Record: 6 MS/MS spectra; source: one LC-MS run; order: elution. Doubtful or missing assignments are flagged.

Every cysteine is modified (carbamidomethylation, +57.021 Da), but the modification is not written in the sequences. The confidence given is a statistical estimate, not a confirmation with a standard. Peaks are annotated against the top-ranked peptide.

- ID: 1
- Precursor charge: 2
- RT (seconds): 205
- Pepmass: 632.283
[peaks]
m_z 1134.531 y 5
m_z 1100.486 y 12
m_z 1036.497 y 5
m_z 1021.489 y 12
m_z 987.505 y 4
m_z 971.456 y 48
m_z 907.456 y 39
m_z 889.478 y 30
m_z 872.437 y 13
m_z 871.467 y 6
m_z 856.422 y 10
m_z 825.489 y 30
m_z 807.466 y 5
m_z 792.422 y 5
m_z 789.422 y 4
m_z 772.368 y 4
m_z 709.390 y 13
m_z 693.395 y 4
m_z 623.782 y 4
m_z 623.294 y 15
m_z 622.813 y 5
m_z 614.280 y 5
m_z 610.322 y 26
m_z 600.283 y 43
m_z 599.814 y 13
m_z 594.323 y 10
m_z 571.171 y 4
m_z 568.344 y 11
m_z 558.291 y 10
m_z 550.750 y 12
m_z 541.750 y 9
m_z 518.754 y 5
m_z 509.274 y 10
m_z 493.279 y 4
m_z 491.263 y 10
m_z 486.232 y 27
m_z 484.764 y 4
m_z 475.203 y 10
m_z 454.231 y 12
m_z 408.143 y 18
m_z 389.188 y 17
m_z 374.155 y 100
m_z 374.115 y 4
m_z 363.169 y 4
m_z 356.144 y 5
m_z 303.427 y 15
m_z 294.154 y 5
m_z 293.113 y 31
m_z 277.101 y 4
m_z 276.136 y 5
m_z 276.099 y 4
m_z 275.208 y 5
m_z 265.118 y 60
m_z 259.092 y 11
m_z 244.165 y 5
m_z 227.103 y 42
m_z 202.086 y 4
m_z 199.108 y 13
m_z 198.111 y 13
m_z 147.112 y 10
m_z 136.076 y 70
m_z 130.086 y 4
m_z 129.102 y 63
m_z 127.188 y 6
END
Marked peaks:
147.112 → y1
275.208 → y2
509.274 → y4
610.322 → y5
709.390 → y6
856.422 → y7
971.456 → y8
486.232 → y8^2
1100.486 → y9
550.750 → y9^2
293.113 → b2
408.143 → b3
129.102 → y1-H2O
130.086 → y1-NH3
491.263 → y4-H2O
792.422 → y7-CH4SO
907.456 → y8-CH4SO
454.231 → y8-CH4SO^2
1036.497 → y9-CH4SO
518.754 → y9-CH4SO^2
541.750 → y9-H2O^2
265.118 → a2
600.283 → prec-CH4SO^2
363.169 → AM(+31.99)K internal
136.076 → imm. Y
Peptide: YEDM(+15.99)VTAM(+31.99)KK
Reliability: good
Not ruled out: none in contention
Intensity explained: 54% | Measured neutral mass: 1262.551 Da | Order not fixed by the main ion series: A7-M8

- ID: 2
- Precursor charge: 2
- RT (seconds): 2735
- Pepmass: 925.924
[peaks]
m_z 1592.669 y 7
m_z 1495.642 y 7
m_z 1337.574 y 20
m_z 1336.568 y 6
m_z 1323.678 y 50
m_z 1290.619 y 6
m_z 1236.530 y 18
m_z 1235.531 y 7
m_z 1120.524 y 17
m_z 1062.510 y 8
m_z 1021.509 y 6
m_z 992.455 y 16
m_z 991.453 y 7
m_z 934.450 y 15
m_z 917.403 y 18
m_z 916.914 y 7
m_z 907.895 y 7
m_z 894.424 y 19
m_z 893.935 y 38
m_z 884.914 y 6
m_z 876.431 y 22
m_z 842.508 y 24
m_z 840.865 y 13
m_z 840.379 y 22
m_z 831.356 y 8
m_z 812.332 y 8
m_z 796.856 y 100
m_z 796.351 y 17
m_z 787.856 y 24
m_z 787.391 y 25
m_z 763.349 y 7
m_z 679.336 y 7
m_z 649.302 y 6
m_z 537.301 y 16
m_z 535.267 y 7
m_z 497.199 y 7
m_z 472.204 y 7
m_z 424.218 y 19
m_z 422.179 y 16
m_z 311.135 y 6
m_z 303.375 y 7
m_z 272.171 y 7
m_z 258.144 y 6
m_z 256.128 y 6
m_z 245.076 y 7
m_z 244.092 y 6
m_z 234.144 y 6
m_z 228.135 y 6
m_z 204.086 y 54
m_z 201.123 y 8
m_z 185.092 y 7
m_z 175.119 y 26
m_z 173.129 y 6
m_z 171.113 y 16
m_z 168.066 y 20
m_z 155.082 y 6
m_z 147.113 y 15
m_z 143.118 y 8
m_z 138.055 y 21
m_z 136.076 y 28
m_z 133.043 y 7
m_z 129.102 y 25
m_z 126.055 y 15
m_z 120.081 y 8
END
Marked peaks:
175.119 → y1
422.179 → y3
535.267 → y4
649.302 → y5
763.349 → y6
876.431 → y7
991.453 → y8
1120.524 → y9
1235.531 → y10
1336.568 → y11
796.351 → y14^2
171.113 → b2
258.144 → b3
787.856 → y14-NH3^2
831.356 → y15-NH3^2
840.379 → b9-H2O
143.118 → a2
256.128 → PGT internal
472.204 → EDLN internal
133.043 → imm. C(cam)
796.856 → y14^2 isotope
992.455 → y8 isotope
1236.530 → y10 isotope
1337.574 → y11 isotope
Peptide: GLSPGTTDEDLNNLCSR via the M+2 peak
Reliability: firm
Not ruled out: none in contention
Intensity explained: 41% | Measured neutral mass: 1849.833 Da (M+2 peak) | Order not fixed by the main ion series: G1-L2, P4-T6, C15-S16

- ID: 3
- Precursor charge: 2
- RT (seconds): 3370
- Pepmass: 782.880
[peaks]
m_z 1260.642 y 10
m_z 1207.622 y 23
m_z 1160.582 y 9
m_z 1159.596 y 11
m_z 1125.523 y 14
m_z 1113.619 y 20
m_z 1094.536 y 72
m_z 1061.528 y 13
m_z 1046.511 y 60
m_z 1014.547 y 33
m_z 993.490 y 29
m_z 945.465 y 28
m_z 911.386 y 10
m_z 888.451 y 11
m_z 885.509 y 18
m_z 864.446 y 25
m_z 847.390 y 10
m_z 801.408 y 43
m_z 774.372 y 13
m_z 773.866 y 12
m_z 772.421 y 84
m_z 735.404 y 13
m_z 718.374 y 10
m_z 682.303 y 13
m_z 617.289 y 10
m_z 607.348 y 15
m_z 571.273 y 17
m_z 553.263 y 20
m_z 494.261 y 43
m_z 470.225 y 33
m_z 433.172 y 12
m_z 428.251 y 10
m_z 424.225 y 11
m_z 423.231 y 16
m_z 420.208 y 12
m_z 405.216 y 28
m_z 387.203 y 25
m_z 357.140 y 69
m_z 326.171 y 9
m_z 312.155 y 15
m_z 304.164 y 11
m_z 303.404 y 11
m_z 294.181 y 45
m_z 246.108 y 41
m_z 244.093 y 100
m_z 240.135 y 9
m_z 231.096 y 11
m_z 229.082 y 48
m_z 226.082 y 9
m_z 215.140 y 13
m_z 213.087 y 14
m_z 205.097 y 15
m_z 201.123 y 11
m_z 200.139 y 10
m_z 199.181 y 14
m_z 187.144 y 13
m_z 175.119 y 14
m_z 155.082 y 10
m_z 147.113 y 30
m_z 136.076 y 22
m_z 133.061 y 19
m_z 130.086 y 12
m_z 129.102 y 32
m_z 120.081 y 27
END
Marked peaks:
175.119 → y1
304.164 → y2
617.289 → y5
911.386 → y7
1125.523 → y9
155.082 → b2
847.390 → y7-CH4SO
1061.528 → y9-CH4SO
773.866 → prec-NH3^2
120.081 → imm. F
774.372 → prec-NH3^2 isotope
Peptide: GPAGGVTIFM(+15.99)PSEER via the M+1 peak
Reliability: tentative
Not ruled out: none in contention
Measured neutral mass: 1563.745 Da (M+1 peak)

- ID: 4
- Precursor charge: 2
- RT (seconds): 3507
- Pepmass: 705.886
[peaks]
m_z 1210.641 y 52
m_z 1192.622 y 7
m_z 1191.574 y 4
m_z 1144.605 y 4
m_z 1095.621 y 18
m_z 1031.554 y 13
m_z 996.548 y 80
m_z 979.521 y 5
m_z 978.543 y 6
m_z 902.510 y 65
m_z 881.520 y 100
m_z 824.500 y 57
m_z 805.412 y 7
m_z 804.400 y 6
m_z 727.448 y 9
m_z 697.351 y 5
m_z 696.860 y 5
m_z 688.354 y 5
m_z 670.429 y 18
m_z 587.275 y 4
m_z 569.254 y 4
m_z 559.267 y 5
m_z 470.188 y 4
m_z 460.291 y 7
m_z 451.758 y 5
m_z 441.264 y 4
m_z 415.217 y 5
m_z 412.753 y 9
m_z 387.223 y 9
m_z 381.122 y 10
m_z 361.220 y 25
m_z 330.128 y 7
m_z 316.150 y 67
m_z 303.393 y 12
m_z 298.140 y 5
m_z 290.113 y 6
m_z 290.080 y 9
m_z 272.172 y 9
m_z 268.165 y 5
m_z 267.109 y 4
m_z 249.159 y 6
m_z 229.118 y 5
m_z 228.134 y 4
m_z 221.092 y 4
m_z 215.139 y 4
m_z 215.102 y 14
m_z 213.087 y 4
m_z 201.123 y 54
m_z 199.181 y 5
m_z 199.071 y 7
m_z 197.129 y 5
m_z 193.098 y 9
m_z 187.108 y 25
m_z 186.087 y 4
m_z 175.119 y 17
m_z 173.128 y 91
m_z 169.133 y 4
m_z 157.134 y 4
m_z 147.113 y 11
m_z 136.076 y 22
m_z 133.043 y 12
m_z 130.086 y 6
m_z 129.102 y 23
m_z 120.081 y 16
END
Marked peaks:
175.119 → y1
361.220 → y3
460.291 → y4
670.429 → y6
727.448 → y7
824.500 → y8
412.753 → y8^2
881.520 → y9
441.264 → y9^2
996.548 → y10
1095.621 → y11
1210.641 → y12
201.123 → b2
316.150 → b3
415.217 → b4
978.543 → y10-H2O
979.521 → y10-NH3
1192.622 → y12-H2O
298.140 → b3-H2O
569.254 → b6-H2O
173.128 → a2
387.223 → a4
187.108 → VS internal
215.102 → VD internal
268.165 → GPL internal
330.128 → DVD internal
Peptide: TVDVDGPGPLVSVR
Reliability: firm
Not ruled out: none in contention
Intensity explained: 67% | Measured neutral mass: 1409.757 Da | Order not fixed by the main ion series: T1-V2, P9-L10, S12-V13

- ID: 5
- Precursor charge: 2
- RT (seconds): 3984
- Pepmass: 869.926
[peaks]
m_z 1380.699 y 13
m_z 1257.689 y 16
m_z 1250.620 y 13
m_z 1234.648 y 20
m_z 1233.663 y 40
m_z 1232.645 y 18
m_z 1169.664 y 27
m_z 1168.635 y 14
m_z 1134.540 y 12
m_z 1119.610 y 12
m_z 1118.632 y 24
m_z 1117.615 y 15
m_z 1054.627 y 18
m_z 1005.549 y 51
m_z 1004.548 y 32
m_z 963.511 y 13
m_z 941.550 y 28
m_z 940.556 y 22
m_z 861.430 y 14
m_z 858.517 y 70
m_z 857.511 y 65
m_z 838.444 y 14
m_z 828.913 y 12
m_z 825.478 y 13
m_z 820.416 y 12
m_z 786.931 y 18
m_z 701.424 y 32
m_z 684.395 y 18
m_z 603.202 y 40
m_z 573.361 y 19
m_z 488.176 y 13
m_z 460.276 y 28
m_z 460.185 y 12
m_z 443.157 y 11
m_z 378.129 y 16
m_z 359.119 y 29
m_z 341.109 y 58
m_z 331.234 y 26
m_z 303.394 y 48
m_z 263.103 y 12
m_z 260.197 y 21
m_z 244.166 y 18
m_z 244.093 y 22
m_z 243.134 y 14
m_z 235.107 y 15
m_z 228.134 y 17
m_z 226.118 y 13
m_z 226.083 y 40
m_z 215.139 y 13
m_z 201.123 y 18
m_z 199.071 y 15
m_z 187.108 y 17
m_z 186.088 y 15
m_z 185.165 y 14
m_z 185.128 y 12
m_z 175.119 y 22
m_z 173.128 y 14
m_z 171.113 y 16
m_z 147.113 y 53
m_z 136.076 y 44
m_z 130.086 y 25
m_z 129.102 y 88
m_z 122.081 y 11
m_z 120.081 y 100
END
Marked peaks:
147.113 → y1
260.197 → y2
331.234 → y3
460.276 → y4
573.361 → y5
701.424 → y6
857.511 → y8
1004.548 → y9
1232.645 → y11
244.093 → b2
359.119 → b3
129.102 → y1-H2O
130.086 → y1-NH3
684.395 → y6-NH3
226.083 → b2-H2O
341.109 → b3-H2O
488.176 → b4-H2O
603.202 → b5-H2O
185.128 → AL internal
215.139 → IE-CO internal
228.134 → VQ internal
235.107 → DF-CO internal
243.134 → IE internal
263.103 → DF internal
378.129 → DFD internal
120.081 → imm. F
858.517 → y8 isotope
1005.549 → y9 isotope
Peptide: ENDFDLM(+15.99)GVQIEALK via the M+1 peak
Reliability: firm
Not ruled out: none in contention
Intensity explained: 59% | Measured neutral mass: 1737.837 Da (M+1 peak) | Order not fixed by the main ion series: E1-N2, D5-L6, G8-V9

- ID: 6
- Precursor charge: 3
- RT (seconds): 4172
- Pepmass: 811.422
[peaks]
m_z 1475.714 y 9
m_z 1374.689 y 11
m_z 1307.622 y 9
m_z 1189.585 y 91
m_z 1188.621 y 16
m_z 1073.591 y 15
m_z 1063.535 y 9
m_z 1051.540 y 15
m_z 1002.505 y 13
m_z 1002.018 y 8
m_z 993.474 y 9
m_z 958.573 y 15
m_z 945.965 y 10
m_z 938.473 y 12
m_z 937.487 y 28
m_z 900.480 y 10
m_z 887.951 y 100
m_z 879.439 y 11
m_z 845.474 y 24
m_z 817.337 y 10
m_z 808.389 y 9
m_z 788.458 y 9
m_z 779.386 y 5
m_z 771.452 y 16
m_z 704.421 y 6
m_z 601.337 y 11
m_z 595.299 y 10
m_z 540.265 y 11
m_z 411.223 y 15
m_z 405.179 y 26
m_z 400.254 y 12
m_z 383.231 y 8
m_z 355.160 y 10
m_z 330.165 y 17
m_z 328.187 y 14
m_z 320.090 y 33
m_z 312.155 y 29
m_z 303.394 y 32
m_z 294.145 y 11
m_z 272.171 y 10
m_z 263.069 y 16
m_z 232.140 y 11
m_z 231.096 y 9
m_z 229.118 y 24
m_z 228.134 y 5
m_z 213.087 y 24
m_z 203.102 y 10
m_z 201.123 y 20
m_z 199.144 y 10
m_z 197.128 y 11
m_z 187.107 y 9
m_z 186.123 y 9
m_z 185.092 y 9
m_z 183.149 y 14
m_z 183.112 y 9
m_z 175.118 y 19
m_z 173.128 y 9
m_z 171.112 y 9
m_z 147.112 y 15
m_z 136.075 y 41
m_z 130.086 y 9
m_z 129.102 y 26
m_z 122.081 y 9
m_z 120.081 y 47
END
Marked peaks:
175.118 → y1
788.458 → y7
845.474 → y8
958.573 → y9
1073.591 → y10
1188.621 → y11
1374.689 → y12
887.951 → y16^2
937.487 → y17^2
1002.018 → y18^2
1051.540 → y19^2
231.096 → b2
330.165 → b3
601.337 → y5-NH3
879.439 → y16-NH3^2
213.087 → b2-H2O
312.155 → b3-H2O
411.223 → b4-H2O
540.265 → b5-H2O
938.473 → b9-H2O
203.102 → a2
228.134 → IGG internal
328.187 → VVE internal
Peptide: ETVVEVPTTTWDDIGGLDTVKR via the M+1 peak
Reliability: firm
Not ruled out: none in contention
Intensity explained: 39% | Measured neutral mass: 2431.244 Da (M+1 peak) | Order not fixed by the main ion series: E1-T2, P7-T10, G16-K21

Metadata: Proteins were subjected to digestion with trypsin. Note that fragmentation was by HCD.